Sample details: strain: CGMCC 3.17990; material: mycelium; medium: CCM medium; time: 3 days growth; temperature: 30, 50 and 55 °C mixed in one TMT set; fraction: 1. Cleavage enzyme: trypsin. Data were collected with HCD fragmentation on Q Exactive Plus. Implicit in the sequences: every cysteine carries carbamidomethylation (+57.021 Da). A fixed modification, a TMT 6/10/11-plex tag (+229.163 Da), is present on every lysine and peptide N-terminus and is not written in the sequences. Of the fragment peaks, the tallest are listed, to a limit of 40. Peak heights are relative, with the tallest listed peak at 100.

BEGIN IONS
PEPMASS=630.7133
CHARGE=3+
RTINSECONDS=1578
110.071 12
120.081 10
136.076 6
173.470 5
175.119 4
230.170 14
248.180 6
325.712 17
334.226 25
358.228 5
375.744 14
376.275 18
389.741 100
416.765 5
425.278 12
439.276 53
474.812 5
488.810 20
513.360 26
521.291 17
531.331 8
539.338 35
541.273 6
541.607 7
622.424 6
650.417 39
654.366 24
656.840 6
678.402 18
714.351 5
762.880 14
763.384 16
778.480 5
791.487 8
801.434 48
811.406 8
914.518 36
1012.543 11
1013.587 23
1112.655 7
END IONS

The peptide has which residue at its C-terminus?
Residue: lysine (K).

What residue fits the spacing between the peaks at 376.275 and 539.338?
The two peaks differ by 163.063; this matches tyrosine (Y), residue mass 163.063.

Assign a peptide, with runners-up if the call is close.
VLAHQVVIFDYK
Confidence in the match: firm

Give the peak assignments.
389.741 -> b5²⁺ | 439.276 -> b6²⁺ | 801.434 -> y4 | 650.417 -> b4 | 914.518 -> y5 | 539.338 -> y2 | 513.360 -> b3 | 654.366 -> y3 | 1013.587 -> y6 | 488.810 -> b7²⁺ | 376.275 -> y1 | 325.712 -> b4²⁺ | 230.170 -> whole tag | 110.071 -> imm. H | 120.081 -> imm. F | 1112.655 -> y7 | 136.076 -> imm. Y | 622.424 -> a4 | 778.480 -> b5

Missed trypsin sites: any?
Missed cleavages: none.

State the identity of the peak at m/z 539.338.
m/z: 539.338 | Ion: y2 | Description: the last 2 residues (YK), charge 1+

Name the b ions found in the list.
b3, b4, b5, b6 and b7.

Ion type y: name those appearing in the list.
y1, y2, y3, y4, y5, y6 and y7.